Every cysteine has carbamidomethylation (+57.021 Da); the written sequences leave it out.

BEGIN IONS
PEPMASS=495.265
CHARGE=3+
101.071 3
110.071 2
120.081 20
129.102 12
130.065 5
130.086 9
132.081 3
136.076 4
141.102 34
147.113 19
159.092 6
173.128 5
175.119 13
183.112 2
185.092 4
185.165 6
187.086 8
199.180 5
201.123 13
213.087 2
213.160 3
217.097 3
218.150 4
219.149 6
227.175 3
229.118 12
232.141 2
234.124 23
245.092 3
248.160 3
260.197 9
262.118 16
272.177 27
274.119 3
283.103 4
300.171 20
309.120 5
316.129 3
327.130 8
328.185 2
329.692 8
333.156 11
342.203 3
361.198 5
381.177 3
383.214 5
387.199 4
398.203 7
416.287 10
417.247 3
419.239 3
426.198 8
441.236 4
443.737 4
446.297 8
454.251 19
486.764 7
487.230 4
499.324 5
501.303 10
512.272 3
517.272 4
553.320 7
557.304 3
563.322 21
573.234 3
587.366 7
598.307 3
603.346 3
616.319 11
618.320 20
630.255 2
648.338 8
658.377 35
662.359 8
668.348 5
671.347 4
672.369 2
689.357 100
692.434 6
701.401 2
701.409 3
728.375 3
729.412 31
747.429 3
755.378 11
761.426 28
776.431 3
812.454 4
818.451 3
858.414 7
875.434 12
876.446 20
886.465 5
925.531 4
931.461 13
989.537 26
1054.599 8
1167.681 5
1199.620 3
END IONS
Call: FRPQSLSDVAAHR
Confidence in the match: almost certain
Next best: n/a
Modified residues: none | Molecular formula: C64H102N22O19 | Explained intensity: 12% | Observed mass: 1482.773 Da
Labelled peaks:
- imm Q, 101.07
- imm H, 110.07
- imm F, 120.08
- y1, 175.12
- y3, 383.21
- y4, 454.25
- y5, 553.32
- b5-H2O, 598.31
- b5, 616.32
- y6, 668.35
- y7, 755.38
- b8, 931.46

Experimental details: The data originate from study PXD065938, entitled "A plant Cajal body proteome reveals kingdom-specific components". This one is from Nicotiana benthamiana. The sample: material: leaf nuclear fractions and isolated Cajal bodies; extract: fluorescence-activated sorted nuclei and particles, crosslink reversed; method: label-free, Orbitrap Exploris 480, top20 HCD; pooled peak list. Proteolysis was carried out with trypsin. Fragment peaks have been charge-reduced to 1+ wherever their charge could be determined.